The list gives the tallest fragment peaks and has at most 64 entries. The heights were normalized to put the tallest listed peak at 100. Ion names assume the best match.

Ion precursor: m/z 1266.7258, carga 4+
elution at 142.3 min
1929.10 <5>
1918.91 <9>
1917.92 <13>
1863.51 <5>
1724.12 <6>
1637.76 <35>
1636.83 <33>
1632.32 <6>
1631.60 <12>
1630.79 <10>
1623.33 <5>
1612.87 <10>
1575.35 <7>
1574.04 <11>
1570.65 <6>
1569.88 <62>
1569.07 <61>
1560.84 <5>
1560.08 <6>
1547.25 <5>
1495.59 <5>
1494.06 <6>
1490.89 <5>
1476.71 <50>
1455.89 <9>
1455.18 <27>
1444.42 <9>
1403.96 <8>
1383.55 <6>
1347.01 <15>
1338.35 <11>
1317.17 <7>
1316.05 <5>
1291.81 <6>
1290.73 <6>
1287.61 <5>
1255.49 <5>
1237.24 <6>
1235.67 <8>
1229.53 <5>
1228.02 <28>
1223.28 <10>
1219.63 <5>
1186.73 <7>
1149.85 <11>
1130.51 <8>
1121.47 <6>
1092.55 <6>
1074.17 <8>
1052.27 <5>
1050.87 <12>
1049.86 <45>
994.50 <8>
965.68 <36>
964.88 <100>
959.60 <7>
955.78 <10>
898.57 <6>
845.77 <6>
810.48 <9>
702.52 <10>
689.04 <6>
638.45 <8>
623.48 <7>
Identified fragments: 638.45 y3; 994.50 y6; 964.88 y12^2; 1347.01 y19^2; 1574.04 y22^2; 1049.86 y22^3; 1631.60 y23^2; 1455.18 y35^3; 702.52 b2; 689.04 b10^2; 845.77 b13^2; 1917.92 b15; 959.60 b15^2; 1569.07 b25^2; 1455.89 y10-18; 1918.91 b15 iso1
Matches: {"[+229.1629]-K[+229.1629]DGSASGTTLLEALDC[+125.0477]ILPPTRPTDK[+229.1629]PLRLPLQDVYK[+229.1629]": 0.90}
Modifications: a TMT 6/10/11-plex tag on the N-terminus, a TMT 6/10/11-plex tag on K1, N-ethylmaleimide on C16, a TMT 6/10/11-plex tag on K26 and a TMT 6/10/11-plex tag on K37; Chemical formula: C216[13C]16H384N52[15N]4O66S; Precursor mass error: +3.7 ppm; Intensity explained: 39%; Bonds covered: 9 of 36; Protein: Elongation factor 1-alpha 1 (Eef1a1, P10126); Protein's organism: Mus musculus; Observed mass: 5062.874 Da; Order not fixed by the main ion series: K1-D2, G3-L10, L11-A13, C16-L18, P19-D25, K26-P31, L32-D34, V35-K37

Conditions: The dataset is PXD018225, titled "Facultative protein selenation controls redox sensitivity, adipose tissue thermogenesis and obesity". Origin (species): Mus musculus. enzyme=trypsin. Fragment spectra were generated by CID and measured on LTQ Orbitrap Velos. The fragment scans are low resolution (about ±0.5 m/z).